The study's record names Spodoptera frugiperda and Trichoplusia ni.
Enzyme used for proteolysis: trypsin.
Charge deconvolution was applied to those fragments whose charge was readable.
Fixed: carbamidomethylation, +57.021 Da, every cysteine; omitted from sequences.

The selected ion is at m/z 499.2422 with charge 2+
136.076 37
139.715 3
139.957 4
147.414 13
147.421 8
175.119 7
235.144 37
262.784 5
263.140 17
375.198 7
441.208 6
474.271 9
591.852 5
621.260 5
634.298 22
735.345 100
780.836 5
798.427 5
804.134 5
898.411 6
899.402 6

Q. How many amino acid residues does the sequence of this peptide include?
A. 8 residues.

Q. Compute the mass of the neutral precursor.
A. 996.470 Da, where the mass equals 2 times (m/z − 1.00728).

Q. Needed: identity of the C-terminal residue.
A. It is arginine (R).

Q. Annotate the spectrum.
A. [(136.076, "immonium Y"), (175.119, "y1+"), (235.144, "a2+"), (263.140, "b2+"), (375.198, "y3+"), (474.271, "y4+"), (634.298, "y5+"), (735.345, "y6+"), (898.411, "y7+")]

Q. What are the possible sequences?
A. VYTCVAER, confident, 99%

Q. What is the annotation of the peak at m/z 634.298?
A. m/z 634.298 is y5+: the last 5 residues (CVAER), charge 1+.